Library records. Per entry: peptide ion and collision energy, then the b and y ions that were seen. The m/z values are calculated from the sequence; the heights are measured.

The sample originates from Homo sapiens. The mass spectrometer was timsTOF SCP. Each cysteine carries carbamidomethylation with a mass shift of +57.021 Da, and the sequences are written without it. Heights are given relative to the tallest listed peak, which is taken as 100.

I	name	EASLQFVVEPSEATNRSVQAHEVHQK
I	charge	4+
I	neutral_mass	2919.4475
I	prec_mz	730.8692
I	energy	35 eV
m/z        相対強度 [%]   帰属
--------------------------------
288.119    67         b3
511.299    83         y4
529.262    100        b5
802.916    84         y14++
874.467    35         b8
959.480    92         y17++
1024.001   82         y18++
1072.535   74         b20++
1073.535   28         y19++
1123.070   53         y20++
$$$$

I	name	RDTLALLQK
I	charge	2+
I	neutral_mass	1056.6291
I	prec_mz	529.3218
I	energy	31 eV
m/z        相対強度 [%]   帰属
--------------------------------
272.135    10         b2
275.171    9          y2
373.183    3          b3
388.255    14         y3
486.267    13         b4
501.340    4          y4
557.304    55         b5
572.377    6          y5
670.388    100        b6
685.461    4          y6
783.472    58         b7
786.508    1          y7
901.535    6          y8
911.531    20         b8
$$$$

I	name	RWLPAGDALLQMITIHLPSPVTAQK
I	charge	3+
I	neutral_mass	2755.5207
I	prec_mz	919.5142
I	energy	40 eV
m/z        相対強度 [%]   帰属
--------------------------------
434.227    49         b8++
447.256    55         y4
456.272    30         b3
490.769    58         b9++
539.306    50         y10++
547.311    72         b10++
595.848    34         y11++
611.341    50         b11++
643.377    31         y6
676.861    47         b12++
702.914    33         y13++
733.403    47         b13++
768.434    19         y14++
783.927    43         b14++
796.410    19         b7
827.462    54         y8
840.469    46         b15++
867.447    22         b8
889.006    51         y16++
908.998    100        b16++
940.546    22         y9
965.540    61         b17++
980.531    44         b9
981.066    56         y18++
1067.090   26         y20++
1093.615   29         b10
1206.167   45         b22++
1465.798   49         b13
$$$$

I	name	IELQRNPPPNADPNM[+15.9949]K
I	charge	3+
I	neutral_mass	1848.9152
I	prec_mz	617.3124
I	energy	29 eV
m/z        相対強度 [%]   帰属
--------------------------------
294.148    55         y2
356.218    45         b3
377.714    88         b6++
408.191    58         y3
426.240    97         b7++
451.705    54         y8++
474.767    58         b8++
484.277    47         b4
500.232    86         y9++
505.244    54         y4
548.758    71         y10++
580.315    41         b10++
615.833    56         b11++
620.271    42         y5
640.378    53         b5
683.830    32         y12++
691.308    52         y6
747.860    59         y13++
754.421    100        b6
804.402    35         y14++
805.351    38         y7
851.473    34         b7
868.923    62         y15++
902.404    52         y8
948.526    38         b8
999.456    50         y9
1096.509   24         y10
$$$$

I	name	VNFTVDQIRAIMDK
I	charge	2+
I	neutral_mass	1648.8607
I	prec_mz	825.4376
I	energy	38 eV
m/z        相対強度 [%]   帰属
--------------------------------
361.187    48         b3
393.180    52         y3
462.235    91         b4
733.403    76         y6
846.487    81         y7
974.545    49         y8
1089.572   71         y9
1188.641   100        y10
$$$$

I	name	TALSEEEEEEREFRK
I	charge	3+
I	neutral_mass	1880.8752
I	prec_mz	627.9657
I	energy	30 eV
m/z        相対強度 [%]   帰属
--------------------------------
286.176    29         b3
373.208    66         b4
432.738    54         y6++
450.282    31         y3
502.251    39         b5
561.781    34         y8++
626.302    52         y9++
690.823    54         y10++
755.344    55         y11++
760.336    37         b7
790.342    47         b13++
798.860    100        y12++
855.402    59         y13++
890.921    59         y14++
1147.464   32         b10
$$$$

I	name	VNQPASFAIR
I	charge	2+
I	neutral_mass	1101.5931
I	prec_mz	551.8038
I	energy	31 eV
m/z        相対強度 [%]   帰属
--------------------------------
288.203    11         y2
342.177    22         b3
359.240    22         y3
506.309    20         y4
510.267    10         b5
593.341    32         y5
664.378    14         y6
761.430    100        y7
889.489    24         y8
1003.532   4          y9
$$$$

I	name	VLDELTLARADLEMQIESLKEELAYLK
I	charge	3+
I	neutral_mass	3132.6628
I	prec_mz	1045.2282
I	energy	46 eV
m/z        相対強度 [%]   帰属
--------------------------------
260.197    57         y2
423.260    80         y3
494.297    62         y4
607.381    84         y5
671.361    27         b6
736.424    51         y6
785.911    36         b14++
847.955    53         y14++
849.940    100        b15++
865.467    73         y7
993.562    52         y8
1062.051   79         y18++
1264.152   29         b22++
1435.804   49         y12
1694.903   7          y14
$$$$

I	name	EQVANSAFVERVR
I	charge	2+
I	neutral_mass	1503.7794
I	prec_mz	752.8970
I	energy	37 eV
m/z        相対強度 [%]   帰属
--------------------------------
258.108    85         b2
274.187    100        y2
357.177    23         b3
428.214    92         b4
430.288    86         y3
658.399    64         y5
805.468    51         y6
847.394    10         b8
1075.505   46         b10
1077.580   83         y9
1148.617   82         y10
$$$$

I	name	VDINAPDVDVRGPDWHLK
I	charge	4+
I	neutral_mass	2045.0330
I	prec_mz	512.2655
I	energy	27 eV
m/z        相対強度 [%]   帰属
--------------------------------
292.171    93         y4++
328.187    48         b3
397.256    61         y3
442.230    47         b4
504.772    63         y8++
513.267    65         b5
554.307    58         y9++
583.335    6          y4
610.320    41         b6
611.820    66         y10++
661.354    88         y11++
718.868    93         y12++
725.346    46         b7
767.394    100        y13++
795.415    47         y6
802.913    91         y14++
852.436    50         y7
859.934    64         y15++
1107.606   39         y9
$$$$